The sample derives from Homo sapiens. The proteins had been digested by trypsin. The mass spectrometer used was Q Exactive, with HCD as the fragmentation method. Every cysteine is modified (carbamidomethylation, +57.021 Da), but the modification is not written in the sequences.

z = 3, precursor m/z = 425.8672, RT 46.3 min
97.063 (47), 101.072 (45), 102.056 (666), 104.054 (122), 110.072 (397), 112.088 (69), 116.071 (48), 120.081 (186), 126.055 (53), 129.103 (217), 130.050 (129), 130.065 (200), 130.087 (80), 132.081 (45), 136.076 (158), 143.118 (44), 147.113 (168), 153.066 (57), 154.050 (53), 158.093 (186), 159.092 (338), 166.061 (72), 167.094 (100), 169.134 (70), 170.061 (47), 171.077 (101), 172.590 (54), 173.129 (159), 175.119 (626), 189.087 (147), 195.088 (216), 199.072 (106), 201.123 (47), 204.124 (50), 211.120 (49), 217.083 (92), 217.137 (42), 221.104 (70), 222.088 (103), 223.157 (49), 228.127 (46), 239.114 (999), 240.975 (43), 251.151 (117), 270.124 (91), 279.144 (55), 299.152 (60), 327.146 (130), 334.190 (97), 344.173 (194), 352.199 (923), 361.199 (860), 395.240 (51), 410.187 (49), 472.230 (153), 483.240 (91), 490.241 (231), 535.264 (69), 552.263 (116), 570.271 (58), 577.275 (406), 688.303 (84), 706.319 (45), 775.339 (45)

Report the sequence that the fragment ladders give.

The precursor appears at m/z 425.8672 with charge 3+; its neutral mass is 1274.580 Da.

y ladder as read from the C-terminus, with water plus a proton (19.018) as the base:
y1 175.119: +156.101 = R
y2 361.199: +186.080 = W
y3 490.241: +129.042 = E
y4 577.275: +87.034 = S
y5 706.319: +129.044 = E
What remains between the final y ion and the whole peptide (MH+)? 569.27 = a gap of unknown composition

b series, reading in from the N-terminus, initial value a proton (1.007):
b2 239.114: +238.107 = maybe H + T; order not shown
b3 352.199: +113.085 = L/I
b4 483.240: +131.041 = M
b5 570.271: +87.031 = S

Reading, N- to C-terminus: (238.107 Da)LMSESEWR (unresolved stretches are given as masses). L is written for L/I.

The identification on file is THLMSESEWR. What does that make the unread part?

238.107 = TH (calculated 238.107)
Its calculated mass is 1274.571 Da, and the precursor gives 1274.580.

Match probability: 99%
Fragment matches:
mz,ion
102.056,imm. E
104.054,imm. M
110.072,imm. H
112.088,imm. R-NH3
158.093,y1-NH3
159.092,imm. W
172.590,y2-NH3++
175.119,y1
189.087,int SE-CO
199.072,int SE-H2O
211.120,a2
217.083,int SE
221.104,b2-H2O
223.157,int HL-CO
239.114,b2
251.151,int HL
334.190,b3-H2O
344.173,y2-NH3
352.199,b3
361.199,y2
472.230,y3-H2O
483.240,b4
490.241,y3
552.263,b5-H2O
570.271,b5
577.275,y4
688.303,y5-H2O
706.319,y5
775.339,y6-H2O